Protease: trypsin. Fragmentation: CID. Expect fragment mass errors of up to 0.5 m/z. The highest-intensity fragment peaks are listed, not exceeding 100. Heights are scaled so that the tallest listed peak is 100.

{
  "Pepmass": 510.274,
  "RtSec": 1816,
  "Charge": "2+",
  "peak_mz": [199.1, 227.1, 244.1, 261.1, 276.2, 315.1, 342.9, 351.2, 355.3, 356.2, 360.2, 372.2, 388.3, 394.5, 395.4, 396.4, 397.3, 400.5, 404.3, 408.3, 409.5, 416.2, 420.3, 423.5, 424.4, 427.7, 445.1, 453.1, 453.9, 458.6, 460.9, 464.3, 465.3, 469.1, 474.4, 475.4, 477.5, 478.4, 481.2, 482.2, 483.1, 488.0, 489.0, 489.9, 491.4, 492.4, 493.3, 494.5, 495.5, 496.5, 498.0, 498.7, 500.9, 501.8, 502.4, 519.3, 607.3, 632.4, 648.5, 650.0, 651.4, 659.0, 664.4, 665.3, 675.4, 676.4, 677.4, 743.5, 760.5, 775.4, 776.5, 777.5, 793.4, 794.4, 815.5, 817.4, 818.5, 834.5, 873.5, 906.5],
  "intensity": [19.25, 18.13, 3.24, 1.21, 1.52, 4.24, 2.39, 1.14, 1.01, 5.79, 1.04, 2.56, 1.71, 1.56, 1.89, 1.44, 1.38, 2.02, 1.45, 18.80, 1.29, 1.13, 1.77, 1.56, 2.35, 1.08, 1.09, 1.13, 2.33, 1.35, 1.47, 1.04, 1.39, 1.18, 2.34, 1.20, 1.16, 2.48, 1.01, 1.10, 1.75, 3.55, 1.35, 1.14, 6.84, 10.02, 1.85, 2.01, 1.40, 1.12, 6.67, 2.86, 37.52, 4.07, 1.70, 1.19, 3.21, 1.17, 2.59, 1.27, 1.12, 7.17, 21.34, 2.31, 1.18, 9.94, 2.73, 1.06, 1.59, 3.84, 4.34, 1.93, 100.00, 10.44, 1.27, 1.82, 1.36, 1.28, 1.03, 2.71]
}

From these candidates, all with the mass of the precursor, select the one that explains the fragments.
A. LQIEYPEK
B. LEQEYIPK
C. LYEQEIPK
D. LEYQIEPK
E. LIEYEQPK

It's E: LIEYEQPK. Matches (b and y ions) = 6 for A, 7 for B, 7 for C, 6 for D and 14 for E.

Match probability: 99%
Fragment ions: 199.1 (a(2)) | 227.1 (b(2) or y(2)-NH3) | 244.1 (y(2)) | 356.2 (b(3)) | 372.2 (y(3)) | 453.9 (y(7)++) | 491.4 (a(4)) | 648.5 (b(5)) | 664.4 (y(5)) | 665.3 (y(5) iso1) | 775.4 (y(6)-H2O) | 776.5 (b(6)) | 777.5 (b(6) iso1) | 793.4 (y(6)) | 794.4 (y(6) iso1) | 906.5 (y(7))